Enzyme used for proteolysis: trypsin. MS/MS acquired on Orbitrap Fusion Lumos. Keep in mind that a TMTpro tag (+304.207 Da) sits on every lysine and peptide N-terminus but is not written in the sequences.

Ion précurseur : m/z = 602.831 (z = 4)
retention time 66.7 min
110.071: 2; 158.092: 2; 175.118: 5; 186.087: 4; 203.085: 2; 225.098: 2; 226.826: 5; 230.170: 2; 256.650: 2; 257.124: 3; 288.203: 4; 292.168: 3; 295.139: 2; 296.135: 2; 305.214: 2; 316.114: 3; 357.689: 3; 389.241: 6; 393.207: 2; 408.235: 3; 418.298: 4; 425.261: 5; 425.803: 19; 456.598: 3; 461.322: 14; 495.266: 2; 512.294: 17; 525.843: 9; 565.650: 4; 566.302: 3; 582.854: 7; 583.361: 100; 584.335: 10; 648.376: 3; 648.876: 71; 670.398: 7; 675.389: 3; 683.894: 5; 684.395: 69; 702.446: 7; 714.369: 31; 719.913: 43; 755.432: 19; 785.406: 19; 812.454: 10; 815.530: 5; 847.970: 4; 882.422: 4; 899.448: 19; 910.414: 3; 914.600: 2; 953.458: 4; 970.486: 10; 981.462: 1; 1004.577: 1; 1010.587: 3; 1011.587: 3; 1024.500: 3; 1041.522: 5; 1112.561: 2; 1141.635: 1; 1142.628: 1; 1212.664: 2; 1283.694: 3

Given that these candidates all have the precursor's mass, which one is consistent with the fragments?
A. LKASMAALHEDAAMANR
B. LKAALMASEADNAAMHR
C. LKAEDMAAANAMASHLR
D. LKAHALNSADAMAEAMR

Answer: C
Tally of matched b and y ions: 4 for A, 4 for B, 25 for C and 4 for D.

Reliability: 99%
Ions assigned: imm(H) 110.071; y1-NH3 158.092; y1 175.118; internal-AN 186.087; internal-MA 203.085; internal-SH 225.098; y4^2 256.650; internal-AAN 257.124; y2 288.203; y5^2 292.168; internal-ASH 296.135; cleaved tag 305.214; internal-AED 316.114; y6^2 357.689; y7^2 393.207; y3-NH3 408.235; b1 418.298; y3 425.261; b2^2 425.803; b3^2 461.322; y4-NH3 495.266; y4 512.294; b4^2 525.843; y5-NH3 566.302; b5^2 583.361; b6^2 648.876; b7-H2O^2 675.389; b7^2 684.395; y6 714.369; b8^2 719.913; b9^2 755.432; y7 785.406; b10^2 812.454; b11^2 847.970; y8-NH3 882.422; y8 899.448; y9-NH3 953.458; y9 970.486; y10-NH3 1024.500; y10 1041.522; y11 1112.561